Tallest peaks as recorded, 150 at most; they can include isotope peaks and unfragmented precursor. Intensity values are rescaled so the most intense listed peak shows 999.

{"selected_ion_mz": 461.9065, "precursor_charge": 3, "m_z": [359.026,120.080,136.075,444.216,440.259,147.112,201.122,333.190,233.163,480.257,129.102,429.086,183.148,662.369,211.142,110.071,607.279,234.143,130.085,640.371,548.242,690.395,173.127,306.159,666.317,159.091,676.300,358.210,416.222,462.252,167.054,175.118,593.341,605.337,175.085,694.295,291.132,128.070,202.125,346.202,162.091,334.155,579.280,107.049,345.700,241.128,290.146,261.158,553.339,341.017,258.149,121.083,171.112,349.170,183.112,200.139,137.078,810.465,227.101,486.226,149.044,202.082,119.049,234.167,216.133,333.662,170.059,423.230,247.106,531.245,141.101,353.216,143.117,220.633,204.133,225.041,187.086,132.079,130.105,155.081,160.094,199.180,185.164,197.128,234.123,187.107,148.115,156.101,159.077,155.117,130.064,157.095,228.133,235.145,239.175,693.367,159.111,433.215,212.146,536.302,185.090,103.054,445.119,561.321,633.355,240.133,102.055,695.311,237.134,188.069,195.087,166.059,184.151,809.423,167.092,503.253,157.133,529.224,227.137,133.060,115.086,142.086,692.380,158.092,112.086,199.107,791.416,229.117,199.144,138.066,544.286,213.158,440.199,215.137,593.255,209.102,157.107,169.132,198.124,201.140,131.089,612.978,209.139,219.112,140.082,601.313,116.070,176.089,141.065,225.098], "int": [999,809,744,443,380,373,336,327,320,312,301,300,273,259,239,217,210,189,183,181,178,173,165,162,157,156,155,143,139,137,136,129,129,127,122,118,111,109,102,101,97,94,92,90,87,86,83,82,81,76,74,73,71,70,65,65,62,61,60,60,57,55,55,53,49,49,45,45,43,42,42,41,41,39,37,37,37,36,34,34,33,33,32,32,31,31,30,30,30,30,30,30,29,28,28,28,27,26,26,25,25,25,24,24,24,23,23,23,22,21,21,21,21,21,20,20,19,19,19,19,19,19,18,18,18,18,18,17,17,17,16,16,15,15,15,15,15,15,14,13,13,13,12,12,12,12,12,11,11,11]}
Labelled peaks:
mz,ion
147.112,y1
333.190,y2
480.257,y3
593.341,y4
690.395,y5
345.700,y5²⁺
158.092,b3²⁺
444.216,b4
607.279,b5
129.102,y1-H2O
130.085,y1-NH3
241.128,b2-NH3
676.300,b6-H2O
416.222,a4
358.210,internal PIF
544.286,internal PIFW
102.055,immonium E
112.086,immonium R-NH3
120.080,immonium F
136.075,immonium Y
159.091,immonium W
121.083,immonium F iso1
130.105,y1-H2O iso1
131.089,y1-NH3 iso1
137.078,immonium Y iso1
148.115,y1 iso1
160.094,immonium W iso1
Interpretation: TRGEYSPIFWK
ID confidence: high
Modified residues: none | Chemical formula: C66H94N16O17 | Theoretical neutral mass: 1382.6983 Da | Precursor mass error: -0.4 ppm | Share of listed intensity explained: 36% | Bond coverage: 8 of 10 | Source protein: Endonuclease/exonuclease/phosphatase domain-containing protein (DASC09_039180, A0AAV5QP68) | Observed mass: 1382.698 Da

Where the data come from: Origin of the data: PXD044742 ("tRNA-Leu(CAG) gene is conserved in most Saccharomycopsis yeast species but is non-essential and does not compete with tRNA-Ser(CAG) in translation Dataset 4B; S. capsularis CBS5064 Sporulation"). Sample from Saccharomycopsis capsularis. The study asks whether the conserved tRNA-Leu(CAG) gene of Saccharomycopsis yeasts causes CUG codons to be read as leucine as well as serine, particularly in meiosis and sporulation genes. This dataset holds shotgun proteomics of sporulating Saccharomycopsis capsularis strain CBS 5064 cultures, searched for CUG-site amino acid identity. Experimental condition: strain: CBS 5064; material: cells; treatment: sporulation conditions; medium: YM agar; time: 24 days at 25 °C. The proteins underwent trypsin digestion. Recorded on Q Exactive. The software merged each recognised isotope cluster into one peak at charge 1.